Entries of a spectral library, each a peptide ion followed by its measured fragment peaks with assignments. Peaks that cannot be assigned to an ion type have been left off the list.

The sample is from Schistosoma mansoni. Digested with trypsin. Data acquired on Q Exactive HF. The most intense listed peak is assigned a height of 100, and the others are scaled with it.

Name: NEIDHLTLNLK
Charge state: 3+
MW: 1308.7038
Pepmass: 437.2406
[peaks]
102.055 [23] = E immonium; 110.071 [63] = H immonium
129.102 [53] = y1-H2O; 130.086 [29] = y1-NH3
147.112 [53] = y1; 197.128 [11] = LT-H2O internal
200.139 [12] = LN-CO internal; 215.139 [18] = LT internal
216.097 [21] = a2; 225.098 [19] = DH-CO internal
228.134 [11] = LN internal; 251.150 [15] = HL internal
253.093 [48] = DH internal; 260.197 [20] = y2
366.177 [22] = IDH internal; 374.240 [27] = y3
477.274 [34] = y8^2+; 487.324 [38] = y4
588.370 [72] = y5; 701.454 [100] = y6
Assignment confidence: almost certain

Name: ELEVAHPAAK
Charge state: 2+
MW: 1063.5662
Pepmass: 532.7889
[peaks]
84.045 [8] = E-H2O immonium; 84.081 [19] = K-NH3 immonium
86.097 [18] = L/I immonium; 102.055 [27] = a1
110.071 [21] = H immonium; 129.102 [14] = y1-H2O
130.086 [9] = y1-NH3; 147.113 [9] = y1
201.123 [5] = y2-NH3; 215.139 [60] = a2
218.149 [12] = y2; 225.123 [16] = b2-H2O
235.119 [6] = HP internal; 240.134 [7] = PAA internal
243.133 [14] = b2; 289.187 [7] = y3
308.172 [7] = VAH internal; 354.165 [12] = b3-H2O
372.176 [7] = b3; 377.193 [6] = AHPA internal
386.239 [100] = y4; 437.213 [9] = EVAH internal
453.234 [4] = b4-H2O; 523.298 [11] = y5
594.334 [48] = y6; 693.402 [37] = y7
804.434 [8] = y8-H2O; 822.443 [45] = y8
Assignment confidence: almost certain

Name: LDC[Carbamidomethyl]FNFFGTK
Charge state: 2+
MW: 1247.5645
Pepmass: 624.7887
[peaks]
120.081 [51] = F immonium; 129.102 [29] = y1-H2O
130.086 [21] = y1-NH3; 133.043 [43] = C(cam) immonium
147.113 [30] = y1; 159.076 [19] = GT internal
201.123 [45] = a2; 229.118 [27] = b2
234.124 [9] = FN-CO internal; 262.118 [12] = FN internal
276.064 [20] = DC[Carbamidomethyl] internal; 305.181 [40] = y3
409.186 [12] = FNF internal; 422.149 [8] = C[Carbamidomethyl]FN internal
452.251 [61] = y4; 569.219 [9] = C[Carbamidomethyl]FNF internal
599.317 [62] = y5; 713.359 [100] = y6
860.427 [59] = y7; 1020.461 [69] = y8
1135.479 [70] = y9
Assignment confidence: almost certain

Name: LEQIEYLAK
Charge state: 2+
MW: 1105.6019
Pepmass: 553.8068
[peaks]
84.045 [14] = E-H2O immonium; 84.081 [14] = K-NH3 immonium
86.097 [100] = L/I immonium; 101.071 [21] = Q immonium
102.055 [14] = E immonium; 129.102 [22] = y1-H2O
130.086 [9] = y1-NH3; 136.076 [14] = Y immonium
147.112 [15] = y1; 215.139 [30] = a2
218.150 [10] = y2; 243.133 [14] = b2
331.233 [11] = y3; 353.183 [6] = b3-H2O
371.192 [8] = b3; 406.196 [7] = IEY internal
494.297 [16] = y4; 623.341 [17] = y5
736.425 [17] = y6; 846.470 [10] = y7-H2O
847.457 [18] = y7-NH3; 864.482 [11] = y7
993.523 [5] = y8
Assignment confidence: almost certain

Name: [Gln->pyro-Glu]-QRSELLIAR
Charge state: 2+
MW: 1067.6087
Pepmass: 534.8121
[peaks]
84.045 [5] = a1; 86.097 [52] = L/I immonium
112.087 [6] = R-NH3 immonium; 158.092 [7] = y1-NH3
175.118 [30] = y1; 246.156 [7] = y2
268.140 [8] = b2; 338.145 [5] = b3-NH3
359.239 [9] = y3; 472.323 [13] = y4
585.406 [17] = y5; 597.297 [14] = b5
682.386 [6] = a6; 710.381 [31] = b6
714.449 [7] = y6; 801.481 [28] = y7
823.466 [20] = b7; 866.504 [7] = a8
894.507 [8] = b8; 1068.613 [100] = precursor
Assignment confidence: almost certain